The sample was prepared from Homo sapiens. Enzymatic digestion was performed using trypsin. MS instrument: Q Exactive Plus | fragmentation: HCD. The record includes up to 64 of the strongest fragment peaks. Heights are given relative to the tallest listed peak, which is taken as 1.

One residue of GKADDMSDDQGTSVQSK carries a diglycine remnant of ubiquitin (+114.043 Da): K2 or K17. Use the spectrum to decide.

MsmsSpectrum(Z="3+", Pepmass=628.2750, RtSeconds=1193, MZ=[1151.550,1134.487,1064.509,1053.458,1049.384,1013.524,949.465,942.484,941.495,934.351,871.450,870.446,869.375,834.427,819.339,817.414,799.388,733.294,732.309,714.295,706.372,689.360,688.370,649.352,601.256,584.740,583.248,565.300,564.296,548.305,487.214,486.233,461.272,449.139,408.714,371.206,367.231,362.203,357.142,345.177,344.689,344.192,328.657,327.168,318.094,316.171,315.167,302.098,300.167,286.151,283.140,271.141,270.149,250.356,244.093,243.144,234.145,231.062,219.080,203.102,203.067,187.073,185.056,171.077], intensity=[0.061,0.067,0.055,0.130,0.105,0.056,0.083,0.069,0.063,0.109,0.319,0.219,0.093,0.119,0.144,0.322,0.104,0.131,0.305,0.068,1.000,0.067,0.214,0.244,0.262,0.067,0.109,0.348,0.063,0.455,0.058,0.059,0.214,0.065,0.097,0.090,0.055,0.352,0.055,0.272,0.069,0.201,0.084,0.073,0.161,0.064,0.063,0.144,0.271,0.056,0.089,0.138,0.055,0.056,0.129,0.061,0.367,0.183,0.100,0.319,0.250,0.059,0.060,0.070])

The modification is assigned to K2: GK[GG]ADDMSDDQGTSVQSK. Placement on K2 fits y2 at 234.145, y5 at 548.305 and y7 at 706.372; placement on K17 does not.

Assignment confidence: high
Ions assigned: 234.145 [y2] | 362.203 [y3] | 461.272 [y4] | 548.305 [y5] | 649.352 [y6] | 706.372 [y7] | 834.427 [y8] | 949.465 [y9] | 300.167 [b2] | 371.206 [b3] | 486.233 [b4] | 601.256 [b5] | 732.309 [b6] | 819.339 [b7] | 934.351 [b8] | 1049.384 [b9] | 344.192 [y3-H2O] | 345.177 [y3-NH3] | 316.171 [y6-H2O++] | 688.370 [y7-H2O] | 689.360 [y7-NH3] | 344.689 [y7-H2O++] | 817.414 [y8-NH3] | 408.714 [y8-H2O++] | 1134.487 [y11-NH3] | 283.140 [b2-NH3] | 583.248 [b5-H2O] | 714.295 [b6-H2O] | 185.056 [internal SD-H2O] | 187.073 [internal AD] | 203.067 [internal SD] | 219.080 [internal MS] | 231.062 [internal DD] | 244.093 [internal DQ] | 302.098 [internal ADD] | 315.167 [internal SVQ] | 318.094 [internal SDD]